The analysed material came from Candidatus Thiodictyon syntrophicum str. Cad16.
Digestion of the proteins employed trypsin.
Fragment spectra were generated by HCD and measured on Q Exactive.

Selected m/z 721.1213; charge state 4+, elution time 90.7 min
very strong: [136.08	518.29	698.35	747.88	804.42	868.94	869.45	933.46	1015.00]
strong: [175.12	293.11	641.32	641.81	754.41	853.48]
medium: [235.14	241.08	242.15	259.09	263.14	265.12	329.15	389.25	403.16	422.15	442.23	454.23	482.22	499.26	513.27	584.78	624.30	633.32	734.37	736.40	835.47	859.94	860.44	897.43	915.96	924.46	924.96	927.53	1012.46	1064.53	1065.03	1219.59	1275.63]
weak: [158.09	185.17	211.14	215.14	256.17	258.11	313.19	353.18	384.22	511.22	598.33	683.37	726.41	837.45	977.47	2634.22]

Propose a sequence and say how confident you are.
{"AALQEAGIVYEELVLNRDYTDETLR": 0.99}

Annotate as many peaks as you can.
747.88	y(12)²⁺
698.35	y(11)²⁺
136.08	immonium Y
869.45	y(14)²⁺ M+1
804.42	y(13)²⁺
933.46	y(15)²⁺
518.29	y(4)
1015.00	y(16)²⁺
868.94	y(14)²⁺
641.81	y(10)²⁺
754.41	b(8)
853.48	b(9)
293.11	int. YE
641.32	b(7)
175.12	y(1)
389.25	y(3)
242.15	int. LQ
265.12	int. YT
513.27	b(5)
422.15	int. YEE
897.43	y(7)
633.32	y(5)
235.14	int. VY-CO
924.96	y(15)-NH3²⁺
499.26	int. LNRD
1012.46	y(8)
860.44	y(14)-NH3²⁺
259.09	int. EE
624.30	b(7)-NH3
263.14	int. VY
584.78	y(9)²⁺
329.15	int. QEA
734.37	y(6)
924.46	y(15)-H2O²⁺
835.47	b(9)-H2O
859.94	y(14)-H2O²⁺
1064.53	y(17)²⁺
736.40	b(8)-H2O
442.23	int. ALQE
241.08	int. EE-H2O
313.19	int. ALQ
158.09	y(1)-NH3
215.14	int. TL
258.11	int. QE
726.41	a(8)
384.22	b(4)
256.17	b(3)